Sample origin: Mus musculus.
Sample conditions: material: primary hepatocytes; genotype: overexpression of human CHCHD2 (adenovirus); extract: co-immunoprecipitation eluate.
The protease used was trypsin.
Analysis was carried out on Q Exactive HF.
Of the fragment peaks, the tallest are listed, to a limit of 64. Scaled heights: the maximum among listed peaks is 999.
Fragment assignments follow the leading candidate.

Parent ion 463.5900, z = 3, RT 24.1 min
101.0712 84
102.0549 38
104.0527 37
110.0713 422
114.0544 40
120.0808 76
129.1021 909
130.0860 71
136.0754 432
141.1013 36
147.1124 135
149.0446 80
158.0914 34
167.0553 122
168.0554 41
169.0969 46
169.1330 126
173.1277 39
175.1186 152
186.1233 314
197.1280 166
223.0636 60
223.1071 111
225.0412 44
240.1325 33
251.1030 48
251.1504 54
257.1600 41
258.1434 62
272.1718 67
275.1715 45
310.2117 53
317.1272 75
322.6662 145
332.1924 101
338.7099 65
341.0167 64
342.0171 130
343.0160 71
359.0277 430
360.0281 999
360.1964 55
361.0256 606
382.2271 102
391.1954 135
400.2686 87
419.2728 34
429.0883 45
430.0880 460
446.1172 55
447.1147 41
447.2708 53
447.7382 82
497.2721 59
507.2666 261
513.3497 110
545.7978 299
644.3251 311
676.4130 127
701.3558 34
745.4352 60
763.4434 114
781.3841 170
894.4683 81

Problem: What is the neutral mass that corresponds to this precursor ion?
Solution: Computed: 1387.748 Da. Method: (m/z − 1.00728) × 3.

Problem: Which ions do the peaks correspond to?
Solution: 175.12: y1 +R | 360.20: y3 +NA | 507.27: y4 +F | 644.33: y5 +H | 322.67: y5 2+ | 781.38: y6 +H | 391.20: y6 2+ | 894.47: y7 +L | 447.74: y7 2+ | 497.27: y8 2+ +V | 545.80: y9 2+ +P | 114.05: b1 +(+42.01)-A | 745.44: b7 | 158.09: y1-NH3 | 310.21: internal-PVL | 447.27: internal-PVLH | 110.07: imm H | 120.08: imm F

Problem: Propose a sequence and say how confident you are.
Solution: (+42.01)-AGKPVLHHFNAR, high